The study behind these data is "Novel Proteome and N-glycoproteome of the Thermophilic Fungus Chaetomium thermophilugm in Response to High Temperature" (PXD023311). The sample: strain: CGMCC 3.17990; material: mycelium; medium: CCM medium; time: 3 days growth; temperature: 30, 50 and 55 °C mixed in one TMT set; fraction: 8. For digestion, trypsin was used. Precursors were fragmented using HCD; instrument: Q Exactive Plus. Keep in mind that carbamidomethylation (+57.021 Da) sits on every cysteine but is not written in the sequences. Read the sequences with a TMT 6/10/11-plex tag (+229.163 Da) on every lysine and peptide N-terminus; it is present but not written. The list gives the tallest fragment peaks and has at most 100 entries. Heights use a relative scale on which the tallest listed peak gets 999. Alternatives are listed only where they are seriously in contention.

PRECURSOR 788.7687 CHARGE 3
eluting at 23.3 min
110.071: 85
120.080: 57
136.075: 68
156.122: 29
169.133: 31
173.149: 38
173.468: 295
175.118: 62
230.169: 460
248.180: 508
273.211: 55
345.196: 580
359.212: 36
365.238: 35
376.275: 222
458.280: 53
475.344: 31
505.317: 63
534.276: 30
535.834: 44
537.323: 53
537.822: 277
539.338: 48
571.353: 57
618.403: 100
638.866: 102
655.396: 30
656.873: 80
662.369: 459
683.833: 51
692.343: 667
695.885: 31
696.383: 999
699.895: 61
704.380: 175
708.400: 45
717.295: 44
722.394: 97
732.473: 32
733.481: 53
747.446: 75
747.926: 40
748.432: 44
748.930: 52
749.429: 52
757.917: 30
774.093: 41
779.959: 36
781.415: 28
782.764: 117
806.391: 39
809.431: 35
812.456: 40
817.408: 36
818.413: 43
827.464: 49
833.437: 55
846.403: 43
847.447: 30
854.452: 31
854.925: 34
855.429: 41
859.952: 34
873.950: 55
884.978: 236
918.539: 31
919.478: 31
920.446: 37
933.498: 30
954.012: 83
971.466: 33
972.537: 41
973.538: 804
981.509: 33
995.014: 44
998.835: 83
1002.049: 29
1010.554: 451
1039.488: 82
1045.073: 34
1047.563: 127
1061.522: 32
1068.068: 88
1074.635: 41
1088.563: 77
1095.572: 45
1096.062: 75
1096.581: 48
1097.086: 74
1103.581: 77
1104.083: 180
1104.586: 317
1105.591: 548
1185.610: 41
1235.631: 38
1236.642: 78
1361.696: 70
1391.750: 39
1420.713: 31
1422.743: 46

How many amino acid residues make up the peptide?
14 residues.

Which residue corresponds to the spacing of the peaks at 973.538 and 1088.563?
gap=115.025; residue=aspartate (D); residue mass=115.027

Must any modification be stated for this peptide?
Affirmative: deamidation on N1.

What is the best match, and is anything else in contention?
  N[+0.9840]LSCTIKDPEELEK: firm

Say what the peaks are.
230.17 [tag ion], 345.20 [b1], 376.28 [y1], 458.28 [b2], 505.32 [y2], 618.40 [y3], 638.87 [b7++], 696.38 [b8++], 747.45 [y4], 779.96 [y9++], 782.76 [precursor-H2O+++], 806.39 [b5], 809.43 [b10++], 873.95 [b11++], 919.48 [b6], 954.01 [y12++], 973.54 [y6], 995.01 [b13++], 1002.05 [y13-NH3++], 1010.55 [y13++], 1088.56 [y7], 1391.75 [b8]

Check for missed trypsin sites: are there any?
Yes; the enzyme missed 1, after K7.

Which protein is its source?
Xaa-Pro aminopeptidase (CTHT_0021370, G0S3I4, Chaetomium thermophilum), residues 448 to 461.